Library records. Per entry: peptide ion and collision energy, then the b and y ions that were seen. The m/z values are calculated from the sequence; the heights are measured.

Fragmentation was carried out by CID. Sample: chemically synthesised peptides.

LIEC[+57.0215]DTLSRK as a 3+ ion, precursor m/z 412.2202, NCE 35
147.113 ... 1 = y1
227.175 ... 12 = b2
252.169 ... 1 = y4 2+
302.692 ... 5 = y5 2+
356.218 ... 1 = b3
360.206 ... 1 = y6 2+
390.246 ... 2 = y3
440.221 ... 4 = y7 2+
503.330 ... 1 = y4
504.743 ... 100 = y8 2+
544.774 ... 1 = b9 2+
561.285 ... 23 = y9 2+
604.378 ... 1 = y5
631.276 ... 1 = b5
719.405 ... 1 = y6
732.323 ... 1 = b6
845.407 ... 1 = b7
879.435 ... 1 = y7

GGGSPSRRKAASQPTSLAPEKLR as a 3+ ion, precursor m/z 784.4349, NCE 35
259.104 ... 1 = b4
273.174 ... 1 = y4 2+
288.203 ... 1 = y2
300.148 ... 1 = b7 2+
321.700 ... 2 = y5 2+
356.156 ... 2 = b5
357.219 ... 1 = y6 2+
378.199 ... 3 = b8 2+
416.298 ... 26 = y3
442.246 ... 5 = b9 2+
443.188 ... 1 = b6
457.277 ... 2 = y8 2+
507.801 ... 2 = y9 2+
513.284 ... 11 = b11 2+
545.341 ... 2 = y4
556.327 ... 16 = y10 2+
556.800 ... 16 = b12 2+
599.290 ... 5 = b7
620.356 ... 1 = y11 2+
620.829 ... 29 = b13 2+
642.393 ... 37 = y5
669.355 ... 4 = b14 2+
699.391 ... 4 = y13 2+
713.430 ... 29 = y6
755.391 ... 8 = b8
798.957 ... 4 = y15 2+
819.937 ... 11 = b17 2+
826.515 ... 15 = y7
855.456 ... 39 = b18 2+
877.008 ... 11 = y16 2+
883.486 ... 2 = b9
903.982 ... 3 = b19 2+
913.547 ... 22 = y8
954.523 ... 12 = b10
955.058 ... 12 = y17 2+
968.503 ... 100 = b20 2+
998.574 ... 1 = y18 2+
1014.594 ... 14 = y9
1025.560 ... 2 = b11
1032.551 ... 32 = b21 2+
1047.101 ... 1 = y19 2+
1089.093 ... 37 = b22 2+
1111.647 ... 64 = y10
1112.592 ... 38 = b12
1239.706 ... 3 = y11
1240.651 ... 3 = b13
1326.738 ... 3 = y12
1337.703 ... 1 = b14
1397.775 ... 2 = y13
1468.812 ... 2 = y14
1596.907 ... 2 = y15

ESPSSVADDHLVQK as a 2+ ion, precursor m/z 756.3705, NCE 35
275.171 ... 3 = y2
314.135 ... 1 = b3
374.240 ... 5 = y3
401.167 ... 1 = b4
427.722 ... 1 = y7 2+
463.241 ... 1 = y8 2+
487.324 ... 4 = y4
488.199 ... 2 = b5
512.775 ... 1 = y9 2+
513.212 ... 1 = b10 2+
556.291 ... 3 = y10 2+
587.267 ... 4 = b6
599.807 ... 2 = y11 2+
619.288 ... 1 = b12 2+
624.383 ... 10 = y5
648.333 ... 100 = y12 2+
658.304 ... 2 = b7
683.318 ... 3 = b13 2+
691.849 ... 12 = y13 2+
739.410 ... 12 = y6
773.331 ... 1 = b8
854.437 ... 15 = y7
888.358 ... 2 = b9
925.474 ... 43 = y8
1024.542 ... 10 = y9
1025.417 ... 7 = b10
1111.574 ... 5 = y10
1138.501 ... 5 = b11
1198.606 ... 3 = y11
1237.570 ... 9 = b12
1295.659 ... 2 = y12
1365.628 ... 5 = b13
1382.691 ... 1 = y13

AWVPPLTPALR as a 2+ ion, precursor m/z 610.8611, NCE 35
175.119 ... 1 = y1
258.124 ... 8 = b2
279.174 ... 1 = y5 2+
288.203 ... 1 = y2
357.192 ... 8 = b3
359.240 ... 1 = y3
384.242 ... 1 = y7 2+
432.769 ... 100 = y8 2+
454.245 ... 1 = b4
456.293 ... 1 = y4
482.303 ... 12 = y9 2+
551.298 ... 1 = b5
557.341 ... 1 = y5
575.343 ... 1 = y10 2+
664.382 ... 1 = b6
670.425 ... 1 = y6
765.429 ... 1 = b7
767.477 ... 3 = y7
862.482 ... 1 = b8
864.530 ... 30 = y8
933.519 ... 1 = b9
963.599 ... 3 = y9
1046.603 ... 1 = b10

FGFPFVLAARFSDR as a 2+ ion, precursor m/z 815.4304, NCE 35
290.146 ... 2 = y2
352.166 ... 3 = b3
377.178 ... 3 = y3
411.714 ... 1 = y7 2+
449.218 ... 4 = b4
468.257 ... 3 = y8 2+
517.791 ... 4 = y9 2+
524.246 ... 13 = y4
591.325 ... 5 = y10 2+
596.287 ... 5 = b5
627.345 ... 4 = b11 2+
639.851 ... 44 = y11 2+
680.347 ... 28 = y5
695.355 ... 11 = b6
713.385 ... 11 = y12 2+
728.375 ... 3 = b13 2+
741.896 ... 12 = y13 2+
751.385 ... 8 = y6
808.439 ... 3 = b7
822.422 ... 1 = y7
879.476 ... 3 = b8
935.506 ... 3 = y8
950.513 ... 2 = b9
1034.574 ... 2 = y9
1106.615 ... 11 = b10
1181.643 ... 2 = y10
1253.683 ... 2 = b11
1278.695 ... 2 = y11
1340.715 ... 2 = b12
1425.764 ... 1 = y12
1455.742 ... 100 = b13
1482.785 ... 1 = y13

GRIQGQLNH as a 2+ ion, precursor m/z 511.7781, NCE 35
156.077 ... 28 = y1
214.130 ... 5 = b2
228.140 ... 1 = b4 2+
270.120 ... 17 = y2
320.680 ... 1 = b6 2+
327.214 ... 3 = b3
377.222 ... 1 = b7 2+
383.204 ... 10 = y3
405.217 ... 1 = y7 2+
434.243 ... 2 = b8 2+
455.272 ... 21 = b4
483.267 ... 1 = y8 2+
512.294 ... 1 = b5
568.284 ... 15 = y5
640.353 ... 24 = b6
696.342 ... 2 = y6
753.437 ... 42 = b7
809.426 ... 6 = y7
867.480 ... 100 = b8

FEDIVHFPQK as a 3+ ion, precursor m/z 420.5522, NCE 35
147.113 ... 1 = y1
260.150 ... 1 = y4 2+
275.171 ... 1 = y2
277.118 ... 13 = b2
328.679 ... 5 = y5 2+
371.182 ... 6 = b6 2+
372.224 ... 6 = y3
378.214 ... 4 = y6 2+
392.145 ... 2 = b3
434.756 ... 6 = y7 2+
444.716 ... 2 = b7 2+
492.269 ... 100 = y8 2+
505.229 ... 1 = b4
519.293 ... 7 = y4
556.790 ... 22 = y9 2+
557.272 ... 22 = b9 2+
604.298 ... 1 = b5
656.352 ... 4 = y5
741.357 ... 2 = b6
755.420 ... 2 = y6
868.504 ... 1 = y7
888.425 ... 1 = b7
985.478 ... 1 = b8

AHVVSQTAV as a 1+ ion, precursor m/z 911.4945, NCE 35
290.171 ... 2 = y3
308.172 ... 13 = b3
407.240 ... 17 = b4
418.230 ... 1 = y4
494.272 ... 7 = b5
505.262 ... 4 = y5
604.330 ... 15 = y6
622.331 ... 28 = b6
703.398 ... 5 = y7
723.378 ... 49 = b7
794.416 ... 100 = b8
840.457 ... 1 = y8

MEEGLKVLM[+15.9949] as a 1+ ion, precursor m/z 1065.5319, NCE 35
378.206 ... 1 = y3
390.133 ... 3 = b3
447.154 ... 3 = b4
506.301 ... 9 = y4
560.238 ... 20 = b5
619.385 ... 2 = y5
676.406 ... 12 = y6
688.333 ... 19 = b6
787.402 ... 100 = b7
805.449 ... 11 = y7
900.486 ... 87 = b8
934.491 ... 1 = y8

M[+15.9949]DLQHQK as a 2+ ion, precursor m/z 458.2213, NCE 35
147.113 ... 21 = y1
263.070 ... 23 = b2
275.171 ... 66 = y2
321.139 ... 9 = b5 2+
327.190 ... 83 = y5 2+
376.154 ... 75 = b3
385.169 ... 26 = b6 2+
412.230 ... 100 = y3
504.212 ... 3 = b4
540.289 ... 32 = y4
641.271 ... 45 = b5
653.373 ... 96 = y5
768.400 ... 25 = y6
769.330 ... 51 = b6